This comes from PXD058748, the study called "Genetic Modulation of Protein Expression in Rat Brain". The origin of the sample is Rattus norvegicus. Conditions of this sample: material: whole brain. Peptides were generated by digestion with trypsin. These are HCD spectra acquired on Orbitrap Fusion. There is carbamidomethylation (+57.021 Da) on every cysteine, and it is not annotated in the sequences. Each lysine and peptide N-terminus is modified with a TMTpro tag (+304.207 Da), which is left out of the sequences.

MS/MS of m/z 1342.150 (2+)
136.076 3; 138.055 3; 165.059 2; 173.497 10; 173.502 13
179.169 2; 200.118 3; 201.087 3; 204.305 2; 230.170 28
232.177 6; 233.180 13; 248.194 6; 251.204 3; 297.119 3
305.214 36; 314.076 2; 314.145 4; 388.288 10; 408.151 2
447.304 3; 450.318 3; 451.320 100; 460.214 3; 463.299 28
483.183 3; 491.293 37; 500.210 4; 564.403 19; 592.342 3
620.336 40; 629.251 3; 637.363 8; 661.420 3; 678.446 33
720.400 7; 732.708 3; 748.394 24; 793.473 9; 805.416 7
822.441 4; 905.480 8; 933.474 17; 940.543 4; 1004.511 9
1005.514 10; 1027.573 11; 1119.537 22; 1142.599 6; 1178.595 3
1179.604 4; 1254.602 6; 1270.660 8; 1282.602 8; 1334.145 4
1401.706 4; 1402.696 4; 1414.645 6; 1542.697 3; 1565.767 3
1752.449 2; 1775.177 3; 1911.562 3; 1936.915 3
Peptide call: WEQGQADYMGADSFDNIK [secure]
Formula: C106[13C]14H177N25[15N]4O38S
Calculated mass: 2682.2881 Da
Share of listed intensity explained: 72%
Bond coverage: 16 of 17
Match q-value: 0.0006
Protein: Glycogenin-1 (Gyg1, O08730)
Taxon: Rattus norvegicus
Marked peaks:
y1: 451.320
b2: 620.336
b1: 491.293
intact tag: 305.214
y3: 678.446
a1: 463.299
b3: 748.394
b7: 1119.537
y2: 564.403
b5: 933.474
y6: 1027.573
b6 isotope: 1005.514
y4: 793.473
b6: 1004.511
y9: 1270.660
a5: 905.480
b8: 1282.602
b4: 805.416
a3: 720.400
a8: 1254.602
y7: 1142.599
int QGQ: 314.145
y5: 940.543
y10: 1401.706
a2: 592.342
Y immonium: 136.076
y3-NH3: 661.420